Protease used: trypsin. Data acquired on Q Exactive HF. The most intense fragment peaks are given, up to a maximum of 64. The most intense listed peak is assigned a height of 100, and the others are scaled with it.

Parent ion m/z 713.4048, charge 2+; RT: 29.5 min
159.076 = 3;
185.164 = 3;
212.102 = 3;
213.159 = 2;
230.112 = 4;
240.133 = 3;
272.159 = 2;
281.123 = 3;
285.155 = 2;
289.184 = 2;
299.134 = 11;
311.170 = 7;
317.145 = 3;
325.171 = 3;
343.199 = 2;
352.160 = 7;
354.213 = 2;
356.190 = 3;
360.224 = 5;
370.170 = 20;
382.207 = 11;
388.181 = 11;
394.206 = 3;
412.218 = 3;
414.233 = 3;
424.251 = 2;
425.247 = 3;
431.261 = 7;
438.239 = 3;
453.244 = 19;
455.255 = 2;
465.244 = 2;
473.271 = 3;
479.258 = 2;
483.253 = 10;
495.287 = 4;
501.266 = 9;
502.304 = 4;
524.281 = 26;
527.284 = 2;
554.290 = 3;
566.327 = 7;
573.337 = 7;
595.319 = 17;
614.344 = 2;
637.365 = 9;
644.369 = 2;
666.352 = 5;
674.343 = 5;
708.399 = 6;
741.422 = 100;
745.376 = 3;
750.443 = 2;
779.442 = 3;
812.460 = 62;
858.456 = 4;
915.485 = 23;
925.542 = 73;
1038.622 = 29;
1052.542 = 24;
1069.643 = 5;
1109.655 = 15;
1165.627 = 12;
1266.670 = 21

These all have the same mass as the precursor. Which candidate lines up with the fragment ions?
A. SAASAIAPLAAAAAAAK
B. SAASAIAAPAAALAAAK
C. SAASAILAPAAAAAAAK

C, sequence SAASAILAPAAAAAAAK. Matching b and y ions: 14 for A, 10 for B and 17 for C.

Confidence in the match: 99%
Matched peaks: 289.184 (y3), 360.224 (y4), 431.261 (y5), 502.304 (y6), 573.337 (y7), 644.369 (y8), 741.422 (y9), 812.460 (y10), 925.542 (y11), 1038.622 (y12), 1109.655 (y13), 159.076 (b2), 230.112 (b3), 317.145 (b4), 388.181 (b5), 501.266 (b6), 614.344 (b7), 272.159 (y3-NH3), 343.199 (y4-NH3), 414.233 (y5-NH3), 212.102 (b3-H2O), 299.134 (b4-H2O), 370.170 (b5-H2O), 483.253 (b6-H2O), 473.271 (a6), 240.133 (internal APA), 285.155 (internal AAAA), 311.170 (internal APAA), 382.207 (internal PAAAA), 453.244 (internal PAAAAA)